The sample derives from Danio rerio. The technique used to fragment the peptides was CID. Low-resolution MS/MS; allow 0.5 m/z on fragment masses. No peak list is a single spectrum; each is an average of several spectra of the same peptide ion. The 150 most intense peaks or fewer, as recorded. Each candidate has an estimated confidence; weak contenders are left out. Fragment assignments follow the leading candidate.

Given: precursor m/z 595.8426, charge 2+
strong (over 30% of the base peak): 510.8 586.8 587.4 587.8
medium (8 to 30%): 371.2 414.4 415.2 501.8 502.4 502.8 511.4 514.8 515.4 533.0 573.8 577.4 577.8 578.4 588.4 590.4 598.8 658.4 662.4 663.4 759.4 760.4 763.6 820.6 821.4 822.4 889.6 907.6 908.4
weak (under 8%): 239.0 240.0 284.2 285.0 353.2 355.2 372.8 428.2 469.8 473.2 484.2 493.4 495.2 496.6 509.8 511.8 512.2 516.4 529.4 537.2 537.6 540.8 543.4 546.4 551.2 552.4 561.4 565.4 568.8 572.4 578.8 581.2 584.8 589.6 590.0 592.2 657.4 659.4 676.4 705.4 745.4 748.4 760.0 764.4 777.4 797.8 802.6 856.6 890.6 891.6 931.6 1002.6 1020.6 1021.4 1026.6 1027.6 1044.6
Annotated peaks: [(414.4, "y4"), (515.4, "y5"), (662.4, "y6"), (763.6, "y7"), (820.6, "y8"), (907.6, "y9"), (1020.6, "y10"), (510.8, "y10++"), (284.2, "b3"), (371.2, "b4"), (529.4, "b6"), (676.4, "b7"), (931.6, "b10"), (1044.6, "b11"), (802.6, "y8-H2O"), (889.6, "y9-H2O"), (511.4, "b6-H2O"), (658.4, "b7-H2O"), (759.4, "b8-H2O"), (856.6, "b9-H2O"), (1026.6, "b11-H2O"), (586.8, "precursor-H2O++"), (516.4, "y5 isotope"), (659.4, "b7-H2O isotope"), (764.4, "y7 isotope"), (1021.4, "y10 isotope"), (1027.6, "b11-H2O isotope")]
Sequences that fit:
  VALSGTFTPGIK, 0.99
Molecular formula: C55H91N13O16; Share of listed intensity explained: 41%; Bonds covered: 9 of 11; Order taken from the database: V1-A2, P9-G10